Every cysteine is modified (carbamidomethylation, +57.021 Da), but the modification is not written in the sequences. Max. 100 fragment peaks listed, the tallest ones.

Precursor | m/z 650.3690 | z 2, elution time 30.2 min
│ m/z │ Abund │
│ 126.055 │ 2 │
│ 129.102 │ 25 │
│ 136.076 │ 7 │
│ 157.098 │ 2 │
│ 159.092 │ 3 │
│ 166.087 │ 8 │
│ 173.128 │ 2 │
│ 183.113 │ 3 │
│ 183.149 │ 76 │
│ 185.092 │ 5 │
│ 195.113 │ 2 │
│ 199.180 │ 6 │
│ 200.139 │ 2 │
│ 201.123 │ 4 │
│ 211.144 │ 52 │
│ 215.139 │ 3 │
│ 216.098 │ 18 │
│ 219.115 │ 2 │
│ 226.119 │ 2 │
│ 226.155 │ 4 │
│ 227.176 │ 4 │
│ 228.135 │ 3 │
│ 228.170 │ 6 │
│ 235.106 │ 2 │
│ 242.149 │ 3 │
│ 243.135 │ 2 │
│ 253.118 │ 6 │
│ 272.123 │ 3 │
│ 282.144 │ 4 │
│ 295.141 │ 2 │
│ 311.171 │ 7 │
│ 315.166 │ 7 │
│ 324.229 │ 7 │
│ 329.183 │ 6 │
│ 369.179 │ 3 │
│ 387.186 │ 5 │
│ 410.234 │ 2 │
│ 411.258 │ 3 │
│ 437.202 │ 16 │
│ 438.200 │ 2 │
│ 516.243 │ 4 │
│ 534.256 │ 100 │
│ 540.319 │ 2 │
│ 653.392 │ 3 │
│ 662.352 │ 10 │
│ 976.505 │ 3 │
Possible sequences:
- PLLSQVKPPSSF, 0.99
Molecular formula: C61H98N14O17
Precursor error: +0.0 ppm
Backbone bonds with an ion: 8 of 11
Measured neutral mass: 1298.723 Da
Order not shown by the fragments: P1-L2, Q5-V6, P9-S10
Fragment ions: int(PS-CO) (157.098), y1 (166.087), int(LS-CO) (173.128), int(LS-H2O) (183.113), a2 (183.149), int(PS) (185.092), int(PP) (195.113), int(LL-CO) (199.180), int(QV-CO) (200.139), int(LS) (201.123), b2 (211.144), int(SQ) (216.098), int(KP) (226.155), int(LL) (227.176), int(QV) (228.135), int(VK) (228.170), y2-H2O (235.106), y2 (253.118), int(PSS) (272.123), int(PPS) (282.144), int(LSQ-H2O) (311.171), int(SQV) (315.166), b3 (324.229), int(LSQ) (329.183), int(PPSS) (369.179), b4 (411.258), y4 (437.202), y5-H2O (516.243), y5 (534.256), y6 (662.352), y9 (976.505)

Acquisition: The biological material was derived from Medicago x varia. Protease: none.